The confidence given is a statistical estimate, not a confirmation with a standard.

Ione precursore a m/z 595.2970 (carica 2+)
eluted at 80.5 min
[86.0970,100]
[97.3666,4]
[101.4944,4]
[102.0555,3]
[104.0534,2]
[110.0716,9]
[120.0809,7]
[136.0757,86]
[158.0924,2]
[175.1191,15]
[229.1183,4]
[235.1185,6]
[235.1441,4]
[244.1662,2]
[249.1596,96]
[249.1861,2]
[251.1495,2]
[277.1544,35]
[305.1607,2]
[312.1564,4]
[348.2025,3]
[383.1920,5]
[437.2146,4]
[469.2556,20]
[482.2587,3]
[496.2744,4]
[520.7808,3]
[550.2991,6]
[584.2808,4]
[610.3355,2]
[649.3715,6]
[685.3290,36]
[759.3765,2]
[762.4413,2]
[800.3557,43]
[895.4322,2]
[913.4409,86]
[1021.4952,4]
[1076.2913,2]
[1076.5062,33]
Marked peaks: L/I immonium 86.0970 | a2+ 249.1596 | y7+ 913.4409 | Y immonium 136.0757 | y6+ 800.3557 | y5+ 685.3290 | b2+ 277.1544 | y8+ 1076.5062 | y3+ 469.2556 | y1+ 175.1191 | F immonium 120.0809 | y4+ 584.2808 | int LD 229.1183 | y1-NH3+ 158.0924 | y7-H2O+ 895.4322 | y2-NH3+ 305.1607
Best candidate: IYLDTDFFR
Assignment confidence: 99%
Mods: none
Intensity explained: 87%
Bond coverage: 7 of 8
Protein: Zinc metallopeptidase putative (Pden_3868, A1B8U0)
Location: 133-141
Measured neutral mass: 1188.579 Da
Stretches of unproven order: none

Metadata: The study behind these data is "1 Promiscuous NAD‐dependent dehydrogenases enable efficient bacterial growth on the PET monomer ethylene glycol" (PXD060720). Sample: Paracoccus denitrificans SD1. Conditions of this sample: material: cells. Proteins were digested with trypsin. The peptide ions were fragmented by HCD; the mass spectrometer was Orbitrap Exploris 480.